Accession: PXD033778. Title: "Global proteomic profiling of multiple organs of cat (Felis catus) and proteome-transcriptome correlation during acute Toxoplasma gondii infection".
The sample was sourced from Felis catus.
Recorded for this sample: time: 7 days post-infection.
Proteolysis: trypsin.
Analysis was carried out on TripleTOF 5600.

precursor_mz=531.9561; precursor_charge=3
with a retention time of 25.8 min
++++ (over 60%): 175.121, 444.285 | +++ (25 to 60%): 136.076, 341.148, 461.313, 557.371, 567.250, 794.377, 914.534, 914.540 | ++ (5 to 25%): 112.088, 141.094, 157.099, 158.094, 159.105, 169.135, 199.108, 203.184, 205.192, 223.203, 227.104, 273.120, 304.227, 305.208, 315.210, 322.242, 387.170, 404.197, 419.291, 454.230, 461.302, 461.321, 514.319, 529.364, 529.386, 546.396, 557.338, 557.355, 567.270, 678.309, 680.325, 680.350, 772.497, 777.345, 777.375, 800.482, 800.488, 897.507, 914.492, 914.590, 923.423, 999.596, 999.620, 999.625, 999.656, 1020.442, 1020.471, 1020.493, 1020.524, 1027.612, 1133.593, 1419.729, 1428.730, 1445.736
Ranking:
1) (+304.21)-RLPENLYNDR (99%)
Modifications: an iTRAQ 8-plex tag on the N-terminus
Calculated monoisotopic mass: 1592.8578 Da
Mass error: -7.1 ppm
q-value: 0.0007
Protein: Cytochrome b-c1 complex subunit 7 (UQCRB, A0ABI7YQP3)
Residues: 50-59
Protein's organism: Felis catus
Observed mass: 1592.846 Da
Peak annotations: 112.088 is Imm-R-NH3, 136.076 is Imm-Y, 158.094 is y1-NH3, 175.121 is y1, 199.108 is int PE-CO, 227.104 is int PE, 273.120 is y2-NH3, 387.170 is y3-NH3, 404.197 is y3, 454.230 is int LPEN, 461.313 is b1, 514.319 is b6^2+, 546.396 is a2, 557.371 is b2-NH3, 567.250 is y4, 680.325 is y5, 772.497 is a4, 777.345 is y6-NH3, 794.377 is y6, 800.488 is b4, 897.507 is b5-NH3, 914.534 is b5, 923.423 is y7, 999.620 is a6, 1020.471 is y8, 1027.612 is b6, 1419.729 is b9